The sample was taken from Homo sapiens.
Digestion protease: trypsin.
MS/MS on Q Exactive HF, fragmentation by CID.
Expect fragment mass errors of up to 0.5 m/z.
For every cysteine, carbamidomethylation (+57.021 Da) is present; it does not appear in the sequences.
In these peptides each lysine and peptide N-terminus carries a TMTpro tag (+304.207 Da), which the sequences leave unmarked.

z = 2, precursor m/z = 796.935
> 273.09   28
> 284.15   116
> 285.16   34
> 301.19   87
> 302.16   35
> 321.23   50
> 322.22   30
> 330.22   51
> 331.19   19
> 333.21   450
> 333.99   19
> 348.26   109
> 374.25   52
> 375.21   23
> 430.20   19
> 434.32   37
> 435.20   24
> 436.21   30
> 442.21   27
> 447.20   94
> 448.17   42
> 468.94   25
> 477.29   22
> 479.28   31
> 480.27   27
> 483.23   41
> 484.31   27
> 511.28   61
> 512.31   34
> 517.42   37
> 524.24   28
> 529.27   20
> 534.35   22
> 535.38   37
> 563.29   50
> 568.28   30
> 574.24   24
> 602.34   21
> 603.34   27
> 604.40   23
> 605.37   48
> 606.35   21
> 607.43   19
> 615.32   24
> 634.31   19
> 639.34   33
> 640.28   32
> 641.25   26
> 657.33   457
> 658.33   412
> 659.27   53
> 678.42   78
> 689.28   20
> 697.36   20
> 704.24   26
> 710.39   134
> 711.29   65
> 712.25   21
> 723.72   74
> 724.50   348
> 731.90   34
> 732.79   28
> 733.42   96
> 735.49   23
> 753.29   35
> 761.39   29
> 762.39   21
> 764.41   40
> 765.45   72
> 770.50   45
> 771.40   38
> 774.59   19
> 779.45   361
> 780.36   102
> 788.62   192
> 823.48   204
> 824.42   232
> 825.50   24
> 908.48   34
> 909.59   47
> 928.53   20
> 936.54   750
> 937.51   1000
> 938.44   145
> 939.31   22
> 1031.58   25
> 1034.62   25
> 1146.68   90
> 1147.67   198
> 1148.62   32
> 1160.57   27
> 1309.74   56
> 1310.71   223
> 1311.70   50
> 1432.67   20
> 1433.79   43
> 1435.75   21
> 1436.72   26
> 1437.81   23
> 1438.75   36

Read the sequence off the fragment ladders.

The precursor ion at m/z 796.935 carries charge 2+, so its neutral mass is 1591.855 Da.

y series | from C-terminus | start H2O + H+ (19.018):
y2 284.15: +265.13 = perhaps H + Q (order unknown)
y3 447.20: +163.05 = Y
y5 657.33: +210.13 = perhaps L/I + P (order unknown)
y6 770.50: +113.17 = L/I
From: last y ion; to: whole peptide (MH+); difference: 822.36 = an unread stretch

b fragments, read from the N-terminus, starting with one proton (1.007):
b1 434.32: +433.31 = E with the terminal +304.21
b2 563.29: +128.97 = E
b3 710.39: +147.10 = F
b4 823.48: +113.09 = L/I
b5 936.54: +113.06 = L/I
b7 1146.68: +210.14 = perhaps L/I + P (order unknown)
b8 1309.74: +163.06 = Y
MH+ minus water minus the last b ion: 265.11 = perhaps H + Q (order unknown)

That gives EEFLL{210.14}Y{265.13}; these steps do not settle the rest. L = Leu or Ile.

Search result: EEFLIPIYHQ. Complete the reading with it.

210.14: PI, 210.137 by calculation
265.13: HQ, 265.117 by calculation
Calculated mass 1591.857 Da; observed 1591.855 Da.

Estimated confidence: secure
Fragment ions: 284.15: y2; 430.20: y3-17; 434.32: b1; 447.20: y3; 535.38: a2; 563.29: b2; 639.34: y5-18; 657.33: y5; 710.39: b3; 711.29: b3+i; 770.50: y6; 823.48: b4; 936.54: b5; 1146.68: b7; 1309.74: b8